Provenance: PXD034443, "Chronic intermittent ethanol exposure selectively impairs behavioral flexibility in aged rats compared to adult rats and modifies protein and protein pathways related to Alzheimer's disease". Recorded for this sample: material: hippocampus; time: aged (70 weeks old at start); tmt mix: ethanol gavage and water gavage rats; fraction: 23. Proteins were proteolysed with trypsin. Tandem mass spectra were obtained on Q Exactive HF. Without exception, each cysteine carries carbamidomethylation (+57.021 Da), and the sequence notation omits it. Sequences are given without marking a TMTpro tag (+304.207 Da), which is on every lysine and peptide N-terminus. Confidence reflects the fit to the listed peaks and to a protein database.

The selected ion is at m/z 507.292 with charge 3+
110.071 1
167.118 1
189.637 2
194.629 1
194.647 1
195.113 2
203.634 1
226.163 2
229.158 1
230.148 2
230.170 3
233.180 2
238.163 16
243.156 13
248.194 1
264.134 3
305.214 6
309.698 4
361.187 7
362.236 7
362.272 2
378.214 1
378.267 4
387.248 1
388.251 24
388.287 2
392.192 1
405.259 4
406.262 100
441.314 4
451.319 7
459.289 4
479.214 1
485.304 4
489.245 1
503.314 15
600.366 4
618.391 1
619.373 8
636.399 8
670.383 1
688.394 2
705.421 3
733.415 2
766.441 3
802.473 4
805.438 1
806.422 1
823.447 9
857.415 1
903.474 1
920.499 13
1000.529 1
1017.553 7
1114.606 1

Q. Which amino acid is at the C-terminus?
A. Lysine (K).

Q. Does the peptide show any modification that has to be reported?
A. No, there is none to report.

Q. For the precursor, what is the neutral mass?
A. By the relation M = (m/z − 1.00728) × 3, M is 1518.854 Da.

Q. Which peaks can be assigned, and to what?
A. 451.319 is y1, 226.163 is y1++, 823.447 is y4, 920.499 is y5, 1017.553 is y6, 1114.606 is y7, 406.262 is b1, 503.314 is b2, 600.366 is b3, 805.438 is y4-H2O, 806.422 is y4-NH3, 903.474 is y5-NH3, 1000.529 is y6-NH3, 485.304 is b2-H2O, 378.267 is a1, 167.118 is int. PP-CO, 195.113 is int. PP, 305.214 is cleaved tag

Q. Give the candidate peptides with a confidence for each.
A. {"TPPPDQEK": "98%"}

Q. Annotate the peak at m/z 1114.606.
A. m/z 1114.606 corresponds to y7, i.e. the last 7 residues (PPPDQEK), charge 1+.

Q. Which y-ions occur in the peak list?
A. y1, y4, y5, y6 and y7.

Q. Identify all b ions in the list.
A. b1, b2 and b3.